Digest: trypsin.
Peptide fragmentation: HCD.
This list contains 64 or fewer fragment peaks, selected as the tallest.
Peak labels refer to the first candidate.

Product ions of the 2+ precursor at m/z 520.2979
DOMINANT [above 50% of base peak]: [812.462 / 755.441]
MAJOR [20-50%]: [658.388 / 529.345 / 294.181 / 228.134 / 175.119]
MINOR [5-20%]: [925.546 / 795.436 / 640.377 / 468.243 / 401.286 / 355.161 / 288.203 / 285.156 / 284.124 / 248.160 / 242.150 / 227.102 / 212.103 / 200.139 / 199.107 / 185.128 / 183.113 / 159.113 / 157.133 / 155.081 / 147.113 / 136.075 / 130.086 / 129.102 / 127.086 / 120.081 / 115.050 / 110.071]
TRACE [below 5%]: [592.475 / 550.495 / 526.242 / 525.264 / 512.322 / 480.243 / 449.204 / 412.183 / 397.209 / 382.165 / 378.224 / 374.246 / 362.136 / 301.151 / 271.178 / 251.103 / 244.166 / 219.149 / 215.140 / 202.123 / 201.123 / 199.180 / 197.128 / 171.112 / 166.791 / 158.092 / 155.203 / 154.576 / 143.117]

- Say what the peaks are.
  y1 +R 175.119, y2 +L 288.203, y3 +L 401.286, y4 +Q 529.345, y5 +E 658.388, y6 +P 755.441, y6^2 378.224, y7 +G 812.462, y8 +L 925.546, b1 +(carb)-A 115.050, b2 +L 228.134, b3 +G 285.156, y1-NH3 158.092, y2-NH3 271.178, y4-NH3 512.322, y5-H2O 640.377, y7-NH3 795.436, a2 200.139, internal-GP-CO 127.086, internal-LG-CO 143.117, internal-GP 155.081, internal-LG 171.112, internal-PE-CO 199.107, internal-PE 227.102, internal-QL 242.150, internal-GPE 284.124, internal-PEQ 355.161, internal-LGPE 397.209, internal-GPEQ 412.183, internal-PEQL 468.243

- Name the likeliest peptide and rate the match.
  (carb)-ALGPEQLLR (prob. 99%)

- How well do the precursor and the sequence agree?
  The calculated m/z is 520.2984, so the error is -0.9 ppm.

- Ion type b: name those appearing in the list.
  b1, b2 and b3.

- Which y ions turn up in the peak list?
  y1, y2, y3, y4, y5, y6, y7 and y8.